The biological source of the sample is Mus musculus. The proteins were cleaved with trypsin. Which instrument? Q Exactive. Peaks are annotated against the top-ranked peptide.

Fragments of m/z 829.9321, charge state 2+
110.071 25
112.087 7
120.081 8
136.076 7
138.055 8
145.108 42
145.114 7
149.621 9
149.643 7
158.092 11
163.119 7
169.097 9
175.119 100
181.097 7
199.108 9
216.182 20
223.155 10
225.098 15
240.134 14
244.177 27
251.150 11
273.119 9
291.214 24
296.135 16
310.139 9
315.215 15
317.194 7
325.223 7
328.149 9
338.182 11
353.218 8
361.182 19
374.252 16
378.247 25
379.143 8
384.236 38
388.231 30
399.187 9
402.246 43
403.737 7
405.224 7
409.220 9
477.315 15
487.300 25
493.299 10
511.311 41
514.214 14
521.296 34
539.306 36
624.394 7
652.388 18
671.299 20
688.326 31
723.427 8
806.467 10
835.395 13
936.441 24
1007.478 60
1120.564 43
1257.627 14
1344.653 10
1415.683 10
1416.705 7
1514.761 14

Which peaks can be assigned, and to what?
110.071	immonium H
112.087	immonium R-NH3
120.081	immonium F
145.108	tag ion
158.092	y1-NH3+
175.119	y1+
181.097	PT-H2O internal
199.108	PT internal
216.182	a1+
223.155	HL-CO internal
225.098	SH internal
244.177	b1+
251.150	HL internal
273.119	y2-NH3+
296.135	ASH internal
310.139	PTE-H2O internal
315.215	b2+
328.149	PTE internal
338.182	SHL internal
361.182	y3+
374.252	a3+
384.236	b3-H2O+
399.187	PTEA internal
402.246	b3+
403.737	b7-H2O++
409.220	ASHL internal
511.311	a4+
514.214	PTEAD internal
521.296	b4-H2O+
539.306	b4+
624.394	a5+
652.388	b5+
671.299	y6-NH3+
688.326	y6+
723.427	b6+
806.467	b7-H2O+
835.395	y7+
936.441	y8+
1007.478	y9+
1120.564	y10+
1257.627	y11+
1344.653	y12+
1415.683	y13+

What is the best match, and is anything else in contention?
#1 [+144.1021]-VASHLATFPTEADR - firm, 99%

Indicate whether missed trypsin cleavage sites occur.
Missed cleavages: none.